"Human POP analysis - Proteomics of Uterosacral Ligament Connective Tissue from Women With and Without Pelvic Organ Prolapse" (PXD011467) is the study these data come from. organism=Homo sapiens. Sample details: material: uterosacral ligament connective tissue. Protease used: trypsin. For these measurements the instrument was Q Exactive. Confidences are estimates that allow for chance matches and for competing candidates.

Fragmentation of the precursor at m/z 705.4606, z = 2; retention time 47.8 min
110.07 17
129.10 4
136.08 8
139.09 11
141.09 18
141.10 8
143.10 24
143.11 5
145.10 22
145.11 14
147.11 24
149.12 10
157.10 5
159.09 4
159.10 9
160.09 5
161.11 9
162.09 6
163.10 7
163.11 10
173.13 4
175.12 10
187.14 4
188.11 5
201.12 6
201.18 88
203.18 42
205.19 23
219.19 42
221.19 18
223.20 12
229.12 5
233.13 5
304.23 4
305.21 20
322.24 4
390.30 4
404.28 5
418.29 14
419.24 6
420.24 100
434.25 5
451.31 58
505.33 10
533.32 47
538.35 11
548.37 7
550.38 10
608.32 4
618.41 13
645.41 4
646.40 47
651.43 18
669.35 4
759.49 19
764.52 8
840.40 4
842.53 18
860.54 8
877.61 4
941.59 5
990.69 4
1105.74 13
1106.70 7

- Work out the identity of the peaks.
  y1 451.31; y2 550.38; y3 651.43; y4 764.52; y5 877.61; y6 990.69; b1 420.24; b2 533.32; b3 646.40; b4 759.49; b5 860.54; b5-H2O 842.53; b6-H2O 941.59; a2 505.33; a3 618.41; cleaved tag 305.21

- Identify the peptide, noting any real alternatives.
  1) [iTRAQ8plex]-DLLLTVK[iTRAQ8plex]: near certain

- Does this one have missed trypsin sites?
  No, none.

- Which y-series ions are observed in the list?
  y1, y2, y3, y4, y5 and y6.